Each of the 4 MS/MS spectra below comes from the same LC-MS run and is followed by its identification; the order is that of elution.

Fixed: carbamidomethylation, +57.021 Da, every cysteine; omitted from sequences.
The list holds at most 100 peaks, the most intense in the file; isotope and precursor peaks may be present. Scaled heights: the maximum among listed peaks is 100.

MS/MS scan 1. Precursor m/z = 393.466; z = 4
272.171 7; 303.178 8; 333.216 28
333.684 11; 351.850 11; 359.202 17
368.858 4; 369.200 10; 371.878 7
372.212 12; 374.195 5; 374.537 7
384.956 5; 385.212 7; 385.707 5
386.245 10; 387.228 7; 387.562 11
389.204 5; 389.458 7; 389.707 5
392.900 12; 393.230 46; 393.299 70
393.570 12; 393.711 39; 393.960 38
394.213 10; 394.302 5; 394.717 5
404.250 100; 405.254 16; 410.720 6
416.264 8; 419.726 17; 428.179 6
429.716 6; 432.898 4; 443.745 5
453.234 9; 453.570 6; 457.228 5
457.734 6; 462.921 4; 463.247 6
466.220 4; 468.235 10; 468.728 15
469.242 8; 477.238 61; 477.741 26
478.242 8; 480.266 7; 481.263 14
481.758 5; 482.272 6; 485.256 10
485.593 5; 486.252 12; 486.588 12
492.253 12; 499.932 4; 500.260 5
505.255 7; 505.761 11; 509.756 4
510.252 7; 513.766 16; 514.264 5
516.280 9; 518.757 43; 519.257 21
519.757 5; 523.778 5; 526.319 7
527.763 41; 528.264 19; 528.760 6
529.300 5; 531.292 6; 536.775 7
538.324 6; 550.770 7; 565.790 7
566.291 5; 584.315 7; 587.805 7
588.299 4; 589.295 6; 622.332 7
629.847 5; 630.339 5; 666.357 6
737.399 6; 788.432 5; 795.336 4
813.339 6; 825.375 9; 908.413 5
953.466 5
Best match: KLASEHATDTIASVK
Assignment confidence: 99%
Explained peaks: y4 404.250, b9++ 477.238, b10-H2O++ 518.757, b10++ 527.763, y3 333.216, b9++ isotope 477.741, b10-H2O++ isotope 519.257, b10++ isotope 528.264, b8++ 419.726, y4 isotope 405.254, b9-NH3++ 468.728, b6++ 333.684, b9-H2O++ 468.235, b7++ 369.200, y4-H2O 386.245, b9++ 2nd isotope 478.242, y4-NH3 387.228, b11++ 584.315, parent-NH3++++ isotope 389.458, b8-H2O++ 410.720, b7 737.399, b6 666.357, b10-H2O++ 2nd isotope 519.757, parent-NH3++++ 2nd isotope 389.707, b9 953.466, b5 529.300, parent-NH3++++ 389.204

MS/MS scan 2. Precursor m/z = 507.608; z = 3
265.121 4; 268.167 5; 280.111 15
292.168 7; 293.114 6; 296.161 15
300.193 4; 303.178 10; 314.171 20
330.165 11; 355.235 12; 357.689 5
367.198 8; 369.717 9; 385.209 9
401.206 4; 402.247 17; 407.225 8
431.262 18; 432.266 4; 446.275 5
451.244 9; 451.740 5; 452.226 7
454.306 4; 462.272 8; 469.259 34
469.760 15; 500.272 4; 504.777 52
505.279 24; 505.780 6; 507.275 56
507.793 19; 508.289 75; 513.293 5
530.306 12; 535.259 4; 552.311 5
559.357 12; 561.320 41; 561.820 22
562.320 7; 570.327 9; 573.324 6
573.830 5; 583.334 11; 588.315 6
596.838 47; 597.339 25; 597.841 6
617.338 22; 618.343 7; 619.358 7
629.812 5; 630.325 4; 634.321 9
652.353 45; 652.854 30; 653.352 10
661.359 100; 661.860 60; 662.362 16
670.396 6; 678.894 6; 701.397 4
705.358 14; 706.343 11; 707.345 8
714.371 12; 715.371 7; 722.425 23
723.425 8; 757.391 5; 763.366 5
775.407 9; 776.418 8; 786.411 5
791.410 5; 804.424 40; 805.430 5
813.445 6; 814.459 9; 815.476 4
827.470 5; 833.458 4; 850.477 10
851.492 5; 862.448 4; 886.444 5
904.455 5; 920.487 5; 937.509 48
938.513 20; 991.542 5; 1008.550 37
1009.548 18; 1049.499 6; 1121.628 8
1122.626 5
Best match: LIQVYEGTSQVQR
Assignment confidence: 90%
Explained peaks: y5 617.338, y3 402.247, y4 530.306, b3 355.235, y2 303.178, y7 775.407, y7 isotope 776.418, y5 isotope 618.343, y9-H2O 1049.499, y8 904.455, y7-H2O 757.391, b7-NH3 786.411, y8-H2O 886.444, b4 454.306

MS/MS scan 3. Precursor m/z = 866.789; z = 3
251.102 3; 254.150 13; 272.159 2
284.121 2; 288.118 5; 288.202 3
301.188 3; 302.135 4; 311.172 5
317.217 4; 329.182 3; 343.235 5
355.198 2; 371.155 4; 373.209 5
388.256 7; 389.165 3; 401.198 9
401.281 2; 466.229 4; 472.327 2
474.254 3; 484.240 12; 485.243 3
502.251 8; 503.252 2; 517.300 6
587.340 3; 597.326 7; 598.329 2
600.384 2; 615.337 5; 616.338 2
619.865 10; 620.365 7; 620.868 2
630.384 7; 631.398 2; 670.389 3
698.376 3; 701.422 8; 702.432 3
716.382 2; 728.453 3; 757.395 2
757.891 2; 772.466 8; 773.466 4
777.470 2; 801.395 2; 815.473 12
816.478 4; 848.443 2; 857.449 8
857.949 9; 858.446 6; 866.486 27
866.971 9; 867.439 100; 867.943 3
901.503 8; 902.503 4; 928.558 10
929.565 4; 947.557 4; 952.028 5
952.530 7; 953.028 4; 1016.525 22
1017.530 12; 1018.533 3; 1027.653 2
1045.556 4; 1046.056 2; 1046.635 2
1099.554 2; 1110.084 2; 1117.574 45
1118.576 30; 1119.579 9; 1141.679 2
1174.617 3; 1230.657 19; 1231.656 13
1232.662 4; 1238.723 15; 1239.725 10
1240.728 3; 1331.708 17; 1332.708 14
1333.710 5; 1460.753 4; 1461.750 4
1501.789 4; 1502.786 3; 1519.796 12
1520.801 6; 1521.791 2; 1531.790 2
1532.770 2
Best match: ASAVNQDGGSTGLTTPNVLSQQALIR
Assignment confidence: 99%
Explained peaks: y11 1238.723, y7 815.473, y11 isotope 1239.725, y11++ 619.865, y8 928.558, y11++ isotope 620.365, b4-H2O 311.172, y8 isotope 929.565, y7 isotope 816.478, y11 2nd isotope 1240.728, b4 329.182, y2 288.202, y12++ 670.389, a4 301.188, y5 600.384, y4 472.327, y10 1141.679, y11++ 2nd isotope 620.868

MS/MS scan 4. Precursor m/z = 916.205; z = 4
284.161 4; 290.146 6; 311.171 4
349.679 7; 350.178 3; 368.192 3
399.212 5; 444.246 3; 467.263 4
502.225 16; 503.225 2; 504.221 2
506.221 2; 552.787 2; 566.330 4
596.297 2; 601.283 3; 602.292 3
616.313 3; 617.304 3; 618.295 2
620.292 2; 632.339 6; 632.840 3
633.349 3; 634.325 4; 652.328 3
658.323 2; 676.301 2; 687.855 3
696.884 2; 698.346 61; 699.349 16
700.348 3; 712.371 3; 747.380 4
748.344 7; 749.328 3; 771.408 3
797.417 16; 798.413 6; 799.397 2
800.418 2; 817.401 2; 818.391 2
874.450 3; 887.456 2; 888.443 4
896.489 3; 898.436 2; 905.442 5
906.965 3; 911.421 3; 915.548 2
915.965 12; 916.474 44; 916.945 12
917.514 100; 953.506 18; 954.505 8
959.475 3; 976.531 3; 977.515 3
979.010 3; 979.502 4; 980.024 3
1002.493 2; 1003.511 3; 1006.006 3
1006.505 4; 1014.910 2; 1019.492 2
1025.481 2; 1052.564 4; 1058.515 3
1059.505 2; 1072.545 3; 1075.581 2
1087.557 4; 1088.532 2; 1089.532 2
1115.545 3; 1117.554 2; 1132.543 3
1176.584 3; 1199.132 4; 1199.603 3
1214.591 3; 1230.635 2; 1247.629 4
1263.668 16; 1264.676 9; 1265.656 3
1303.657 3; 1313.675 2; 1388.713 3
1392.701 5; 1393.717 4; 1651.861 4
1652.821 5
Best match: STLFNALSAAGAQAANYPFCTIEPNVGVVPVPDDR
Assignment confidence: 90%
Explained peaks: y6 698.346, y9 953.506, y7 797.417, y4 502.225, y6 isotope 699.349, y12 1263.668, y12 isotope 1264.676, y9 isotope 954.505, y6++ 349.679, y12++ 632.339, y7 isotope 798.413, y2 290.146, y13 1392.701, y7++ 399.212, b12-NH3 1087.557, int(PNVGV) 467.263, b6 634.325, b9-NH3 888.443, b3-H2O 284.161, y18++ isotope 1006.505, int(PNVGVV) 566.330, int(PNV) 311.171, y10 1052.564, y8 896.489, y5 601.283, y18++ 1006.006, b10-NH3 959.475, int(PNVG) 368.192, b14 1303.657, y12++ isotope 632.840, y13-H2O++ 687.855, y6++ isotope 350.178, b6-H2O 616.313, b6-NH3 617.304, y6 2nd isotope 700.348, y5 isotope 602.292, b9-H2O 887.456, y4 isotope 503.225, b8-NH3 817.401

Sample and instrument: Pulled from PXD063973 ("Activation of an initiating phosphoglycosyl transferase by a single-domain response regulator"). Species: Myxococcus xanthus DK 1622. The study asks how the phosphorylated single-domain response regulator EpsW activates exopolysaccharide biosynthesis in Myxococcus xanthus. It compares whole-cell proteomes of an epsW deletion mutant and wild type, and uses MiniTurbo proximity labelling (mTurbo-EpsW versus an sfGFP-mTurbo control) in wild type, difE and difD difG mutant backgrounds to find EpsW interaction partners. Sample conditions: strain: DK1622 background; material: cells. Digestion was done with trypsin. For these measurements the instrument was Orbitrap Exploris 480 and fragmentation was done by HCD.